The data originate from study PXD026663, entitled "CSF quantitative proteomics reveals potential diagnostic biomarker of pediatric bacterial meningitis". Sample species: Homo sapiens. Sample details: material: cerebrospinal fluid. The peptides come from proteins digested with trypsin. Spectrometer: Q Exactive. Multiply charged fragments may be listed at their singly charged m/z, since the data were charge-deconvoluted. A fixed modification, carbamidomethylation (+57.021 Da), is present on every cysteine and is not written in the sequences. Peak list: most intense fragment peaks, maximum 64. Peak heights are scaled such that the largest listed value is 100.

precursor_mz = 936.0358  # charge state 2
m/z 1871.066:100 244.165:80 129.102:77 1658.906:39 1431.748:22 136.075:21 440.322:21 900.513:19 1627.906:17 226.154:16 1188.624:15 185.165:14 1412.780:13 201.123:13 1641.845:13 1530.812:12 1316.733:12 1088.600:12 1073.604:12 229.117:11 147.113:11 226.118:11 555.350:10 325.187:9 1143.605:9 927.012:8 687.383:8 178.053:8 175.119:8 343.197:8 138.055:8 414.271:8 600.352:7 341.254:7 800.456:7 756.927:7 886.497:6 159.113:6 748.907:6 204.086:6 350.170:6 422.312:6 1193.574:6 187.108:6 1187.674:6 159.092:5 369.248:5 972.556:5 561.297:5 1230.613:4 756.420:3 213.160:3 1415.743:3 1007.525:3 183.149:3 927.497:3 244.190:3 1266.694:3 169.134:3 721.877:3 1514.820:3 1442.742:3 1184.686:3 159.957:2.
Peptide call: VIKVDKDTATLSWGLPK 0.99
PTMs: none | Molecular formula: C86H143N21O25 | Theoretical neutral mass: 1870.0564 Da | Explained intensity: 67% | Cleavages seen: 14 of 16 | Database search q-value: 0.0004 | From protein: Neural cell adhesion molecule L1-like protein (CHL1, O00533) | Position in protein: 924-940 | Order not shown by the fragments: A9-L11
Labelled peaks: 1871.07 = p, 244.17 = y2, 129.10 = y1-H2O, 1658.91 = y15, 1431.75 = y13, 440.32 = b4, 1627.91 = b15, 226.15 = y2-H2O, 1188.62 = y11, 185.17 = a2, 201.12 = int. LS, 1530.81 = y14, 1073.60 = y10, 147.11 = y1, 555.35 = b5, 687.38 = y6, 343.20 = int. KVD, 414.27 = y4, 600.35 = y5, 341.25 = b3, 886.50 = y16^2, 748.91 = b14-H2O^2, 422.31 = b4-H2O, 159.09 = W immonium, 972.56 = y9, 213.16 = b2, 1514.82 = b14, 1184.69 = b11